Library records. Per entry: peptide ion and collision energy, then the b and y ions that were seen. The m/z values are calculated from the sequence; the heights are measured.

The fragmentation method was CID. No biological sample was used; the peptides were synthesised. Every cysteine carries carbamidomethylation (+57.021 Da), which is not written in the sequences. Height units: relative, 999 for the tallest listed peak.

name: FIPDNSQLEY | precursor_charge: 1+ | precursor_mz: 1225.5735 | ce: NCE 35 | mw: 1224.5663
639.298  10 (y5)
802.373  40 (b7)
915.457  70 (b8)
965.421  999 (y8)
1044.500  180 (b9)
//

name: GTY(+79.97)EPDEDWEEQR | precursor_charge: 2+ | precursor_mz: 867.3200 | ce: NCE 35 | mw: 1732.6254
303.178  80 (y2)
402.106  120 (b3)
431.688  20 (y6 2+)
432.220  100 (y3)
496.209  10 (y7 2+)
531.149  260 (b4)
553.723  20 (y8 2+)
561.263  120 (y4)
602.249  110 (y9 2+)
628.201  40 (b5)
666.771  20 (y10 2+)
743.228  140 (b6)
747.342  240 (y5)
788.285  150 (y11 2+)
838.809  80 (y12 2+)
862.369  20 (y6)
987.298  90 (b8)
991.412  150 (y7)
1106.438  40 (y8)
1173.377  60 (b9)
1203.491  999 (y9)
1302.420  40 (b10)
1332.534  170 (y10)
1431.462  30 (b11)
1559.521  50 (b12)
//

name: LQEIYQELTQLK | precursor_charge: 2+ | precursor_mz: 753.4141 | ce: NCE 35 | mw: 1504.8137
242.150  300 (b2)
260.197  150 (y2)
366.219  40 (y6 2+)
371.193  490 (b3)
388.255  140 (y3)
430.248  20 (y7 2+)
484.277  300 (b4)
489.303  739 (y4)
511.779  40 (y8 2+)
568.322  20 (y9 2+)
602.387  230 (y5)
632.843  50 (y10 2+)
647.340  240 (b5)
696.872  130 (y11 2+)
731.430  400 (y6)
775.398  110 (b6)
859.488  430 (y7)
904.441  120 (b7)
1017.525  370 (b8)
1022.552  999 (y8)
1118.573  150 (b9)
1135.636  380 (y9)
1246.631  310 (b10)
1264.678  839 (y10)
1359.715  280 (b11)
//

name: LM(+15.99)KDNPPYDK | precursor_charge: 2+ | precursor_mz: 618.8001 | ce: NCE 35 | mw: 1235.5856
261.127  143 (b2)
262.140  285 (y2)
358.176  214 (b6 2+)
367.179  71 (y6 2+)
389.222  285 (b3)
406.702  71 (b7 2+)
425.203  143 (y3)
488.740  500 (y8 2+)
504.249  571 (b4)
522.256  500 (y4)
545.747  428 (b9 2+)
562.258  500 (y9 2+)
715.344  214 (b6)
733.352  714 (y6)
812.397  143 (b7)
848.378  714 (y7)
975.460  143 (b8)
976.473  999 (y8)
1090.487  571 (b9)
//

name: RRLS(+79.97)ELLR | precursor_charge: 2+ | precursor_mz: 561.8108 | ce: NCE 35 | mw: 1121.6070
175.119  719 (y1)
265.668  30 (y4 2+)
288.203  380 (y2)
297.150  90 (b4 2+)
313.210  150 (b2)
349.168  250 (y5 2+)
361.671  100 (b5 2+)
401.287  899 (y3)
405.710  180 (y6 2+)
418.213  110 (b6 2+)
426.294  330 (b3)
474.755  470 (b7 2+)
483.760  999 (y7 2+)
530.330  949 (y4)
593.292  60 (b4)
697.328  220 (y5)
722.335  410 (b5)
810.412  70 (y6)
835.419  120 (b6)
948.503  470 (b7)
966.513  150 (y7)
//

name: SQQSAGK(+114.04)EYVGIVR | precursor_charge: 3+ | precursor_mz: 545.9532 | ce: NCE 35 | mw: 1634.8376
175.119  30 (y1)
216.098  150 (b2)
272.184  30 (y5 2+)
274.187  50 (y2)
344.156  60 (b3)
353.716  50 (y6 2+)
387.271  90 (y3)
401.196  40 (b7 2+)
431.188  60 (b4)
444.293  999 (y4)
465.717  80 (b8 2+)
502.226  140 (b5)
539.306  10 (y8 2+)
559.247  40 (b6)
567.817  120 (y9 2+)
596.783  250 (b10 2+)
603.336  60 (y10 2+)
625.294  30 (b11 2+)
646.852  230 (y11 2+)
681.836  20 (b12 2+)
706.425  190 (y6)
710.881  729 (y12 2+)
731.370  20 (b13 2+)
801.385  40 (b7)
835.467  80 (y7)
930.428  40 (b8)
1093.491  20 (b9)
//

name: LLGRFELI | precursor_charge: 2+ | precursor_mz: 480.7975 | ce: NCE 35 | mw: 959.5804
227.175  250 (b2)
245.186  170 (y2)
358.708  90 (b6 2+)
367.713  20 (y6 2+)
374.229  20 (y3)
415.250  789 (b7 2+)
424.255  80 (y7 2+)
440.298  60 (b4)
521.297  20 (y4)
587.366  50 (b5)
677.398  10 (y5)
716.409  500 (b6)
734.420  999 (y6)
829.493  709 (b7)
847.504  80 (y7)
//

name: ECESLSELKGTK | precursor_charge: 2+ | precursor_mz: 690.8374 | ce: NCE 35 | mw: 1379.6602
290.081  70 (b2)
305.182  150 (y3)
338.205  10 (y6 2+)
419.123  40 (b3)
433.277  110 (y4)
438.263  20 (y8 2+)
481.779  70 (y9 2+)
506.155  10 (b4)
546.361  240 (y5)
617.785  80 (b11 2+)
619.239  50 (b5)
626.316  999 (y11 2+)
675.404  190 (y6)
706.271  10 (b6)
762.436  599 (y7)
835.314  30 (b7)
875.520  180 (y8)
948.398  30 (b8)
962.552  330 (y9)
1076.493  20 (b9)
1091.594  270 (y10)
1133.514  20 (b10)
1234.562  70 (b11)
//

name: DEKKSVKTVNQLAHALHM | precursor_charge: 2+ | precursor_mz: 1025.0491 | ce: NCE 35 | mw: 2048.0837
287.117  20 (y2)
400.201  30 (y3)
471.238  50 (y4)
501.267  50 (b4)
588.299  40 (b5)
608.297  110 (y5)
617.822  20 (y11 2+)
679.334  80 (y6)
687.367  110 (b6)
731.403  10 (y13 2+)
774.919  30 (y14 2+)
789.934  30 (b14 2+)
792.419  70 (y7)
815.462  90 (b7)
825.452  80 (b15 2+)
838.967  120 (y15 2+)
881.994  240 (b16 2+)
903.014  370 (y16 2+)
916.510  30 (b8)
920.477  40 (y8)
950.524  999 (b17 2+)
967.536  440 (y17 2+)
1015.578  220 (b9)
1034.520  100 (y9)
1129.621  50 (b10)
1133.588  110 (y10)
1234.636  310 (y11)
1257.680  40 (b11)
1362.731  260 (y12)
1370.764  100 (b12)
1441.801  150 (b13)
1461.799  70 (y13)
1548.832  200 (y14)
1578.860  100 (b14)
1649.897  100 (b15)
1676.927  30 (y15)
1762.981  160 (b16)
//

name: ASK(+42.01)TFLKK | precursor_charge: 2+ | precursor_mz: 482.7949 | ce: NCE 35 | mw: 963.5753
147.113  110 (y1)
159.076  40 (b2)
275.208  190 (y2)
329.182  70 (b3)
388.292  160 (y3)
403.760  749 (y6 2+)
409.742  10 (b7 2+)
430.230  140 (b4)
447.276  999 (y7 2+)
535.360  250 (y4)
577.298  80 (b5)
636.408  709 (y5)
690.382  160 (b6)
806.513  320 (y6)
818.477  90 (b7)
893.545  30 (y7)
//

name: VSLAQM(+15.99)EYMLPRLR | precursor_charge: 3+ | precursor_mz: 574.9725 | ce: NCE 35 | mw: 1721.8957
187.108  30 (b2)
271.182  10 (y4 2+)
300.192  20 (b3)
327.724  40 (y5 2+)
371.229  40 (b4)
393.244  20 (y6 2+)
444.304  10 (y3)
474.776  40 (y7 2+)
499.287  10 (b5)
539.297  60 (y8 2+)
541.357  50 (y4)
612.815  200 (y9 2+)
646.323  20 (b6)
676.844  509 (y10 2+)
712.363  999 (y11 2+)
718.357  10 (b12 2+)
768.905  709 (y12 2+)
775.365  10 (b7)
812.421  480 (y13 2+)
//